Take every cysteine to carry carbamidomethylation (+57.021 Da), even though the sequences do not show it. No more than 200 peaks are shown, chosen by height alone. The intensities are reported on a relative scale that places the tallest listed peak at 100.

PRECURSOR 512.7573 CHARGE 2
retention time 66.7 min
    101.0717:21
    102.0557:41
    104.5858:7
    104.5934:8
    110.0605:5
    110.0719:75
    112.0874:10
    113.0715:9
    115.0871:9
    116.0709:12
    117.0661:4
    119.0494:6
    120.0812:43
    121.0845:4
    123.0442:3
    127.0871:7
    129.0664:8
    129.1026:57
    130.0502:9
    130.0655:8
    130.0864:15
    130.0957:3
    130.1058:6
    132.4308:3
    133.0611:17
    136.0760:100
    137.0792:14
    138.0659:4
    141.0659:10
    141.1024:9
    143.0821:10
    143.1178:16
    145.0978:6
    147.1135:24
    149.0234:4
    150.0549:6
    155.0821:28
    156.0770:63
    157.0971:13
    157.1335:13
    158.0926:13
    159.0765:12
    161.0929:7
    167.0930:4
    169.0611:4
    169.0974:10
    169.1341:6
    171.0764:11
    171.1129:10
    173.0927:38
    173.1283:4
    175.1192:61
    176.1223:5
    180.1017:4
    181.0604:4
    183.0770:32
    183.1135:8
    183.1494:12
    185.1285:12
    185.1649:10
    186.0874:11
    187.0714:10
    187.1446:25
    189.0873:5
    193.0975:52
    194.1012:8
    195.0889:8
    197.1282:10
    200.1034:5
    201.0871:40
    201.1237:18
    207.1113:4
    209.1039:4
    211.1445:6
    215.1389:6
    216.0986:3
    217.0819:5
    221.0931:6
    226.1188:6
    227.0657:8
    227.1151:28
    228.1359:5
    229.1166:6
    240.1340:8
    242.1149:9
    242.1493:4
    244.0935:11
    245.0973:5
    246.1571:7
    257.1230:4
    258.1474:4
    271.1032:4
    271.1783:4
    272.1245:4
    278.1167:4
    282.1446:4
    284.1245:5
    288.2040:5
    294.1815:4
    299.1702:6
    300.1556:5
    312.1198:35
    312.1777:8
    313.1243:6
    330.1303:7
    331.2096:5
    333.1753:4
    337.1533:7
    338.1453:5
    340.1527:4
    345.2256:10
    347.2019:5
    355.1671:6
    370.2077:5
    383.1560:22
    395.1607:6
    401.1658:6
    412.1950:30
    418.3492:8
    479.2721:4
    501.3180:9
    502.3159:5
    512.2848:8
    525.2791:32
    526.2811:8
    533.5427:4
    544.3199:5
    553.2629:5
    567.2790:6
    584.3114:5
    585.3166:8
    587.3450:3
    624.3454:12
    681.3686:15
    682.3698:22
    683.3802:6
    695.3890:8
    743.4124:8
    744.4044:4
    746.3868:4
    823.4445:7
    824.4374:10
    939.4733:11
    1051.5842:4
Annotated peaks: 101.0717: imm. Q, 102.0557: a1, 110.0719: imm. H, 138.0659: y1-H2O, 156.0770: y1, 173.0927: a2, 183.0770: b2-H2O, 201.0871: b2, 209.1039: y2-H2O, 227.1151: y2, 257.1230: int(GQA), 272.1245: int(AEA), 282.1446: int(EAV-H2O), 299.1702: int(LGQ), 300.1556: int(EAV), 312.1198: b3-H2O, 313.1243: b3-H2O isotope, 330.1303: b3, 338.1453: y3-NH3, 355.1671: y3, 370.2077: int(LGQA), 383.1560: b4-H2O, 395.1607: y4-NH3, 401.1658: b4, 412.1950: y4, 525.2791: y5, 526.2811: y5 isotope, 624.3454: y6, 695.3890: y7, 824.4374: y8
Match: EAEAVLGQAH
Match confidence: confident, 99%
PTMs: none; Elemental formula: C43H69N13O16; Intensity explained: 32%; Bonds covered: 8 of 9; Taxon: Bordetella bronchiseptica; Precursor neutral mass: 1023.500 Da; Cleavage: one end was not made by the enzyme; Residues the ladder does not order: E1-A2

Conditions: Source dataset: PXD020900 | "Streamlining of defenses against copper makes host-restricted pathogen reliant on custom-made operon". The sample under study is from Bordetella bronchiseptica. Recorded for this sample: material: cells; medium: Stainer-Scholte medium. Peptides were produced with trypsin as the protease. Measurements were performed with Q Exactive as the instrument.